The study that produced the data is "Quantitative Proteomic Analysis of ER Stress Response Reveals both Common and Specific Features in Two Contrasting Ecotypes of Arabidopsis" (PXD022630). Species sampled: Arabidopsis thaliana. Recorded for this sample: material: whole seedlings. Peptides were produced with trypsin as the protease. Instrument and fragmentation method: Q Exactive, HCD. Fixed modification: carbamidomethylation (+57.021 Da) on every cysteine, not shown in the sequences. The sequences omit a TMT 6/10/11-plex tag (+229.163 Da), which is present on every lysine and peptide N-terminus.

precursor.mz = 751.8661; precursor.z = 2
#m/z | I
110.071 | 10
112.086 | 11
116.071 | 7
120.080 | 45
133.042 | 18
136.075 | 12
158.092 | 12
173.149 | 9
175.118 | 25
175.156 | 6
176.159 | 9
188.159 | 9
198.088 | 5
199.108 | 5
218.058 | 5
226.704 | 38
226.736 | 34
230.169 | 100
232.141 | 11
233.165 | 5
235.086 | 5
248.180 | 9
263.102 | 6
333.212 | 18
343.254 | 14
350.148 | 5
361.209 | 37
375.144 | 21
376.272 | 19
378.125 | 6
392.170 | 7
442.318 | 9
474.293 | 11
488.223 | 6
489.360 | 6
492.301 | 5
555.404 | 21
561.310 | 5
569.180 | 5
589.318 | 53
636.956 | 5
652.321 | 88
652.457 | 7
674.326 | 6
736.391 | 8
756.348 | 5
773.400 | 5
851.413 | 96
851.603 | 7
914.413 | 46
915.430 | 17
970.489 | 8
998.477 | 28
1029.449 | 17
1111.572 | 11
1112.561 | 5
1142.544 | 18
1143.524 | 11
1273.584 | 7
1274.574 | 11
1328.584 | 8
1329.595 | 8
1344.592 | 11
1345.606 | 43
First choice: MLDFDFLCGR
Match confidence: 0.99
Mods: only the fixed ones
Calculated mass: 1501.7260 Da
Matched intensity: 66%
Cleavages seen: 9 of 9
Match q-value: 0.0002
Measured neutral mass: 1501.718 Da
Peak identities: 112.086 imm R-NH3, 120.080 imm F, 133.042 imm C(cam), 158.092 y1-NH3, 175.118 y1, 218.058 int(CG), 230.169 whole tag, 232.141 y2, 263.102 int(DF), 333.212 a1, 361.209 b1, 375.144 y3-NH3, 378.125 int(DFD), 392.170 y3, 474.293 b2, 488.223 y4-NH3, 589.318 b3, 652.321 y5, 736.391 b4, 851.413 b5, 914.413 y7, 915.430 y7 13C, 970.489 a6, 998.477 b6, 1029.449 y8, 1111.572 b7, 1112.561 b7 13C, 1142.544 y9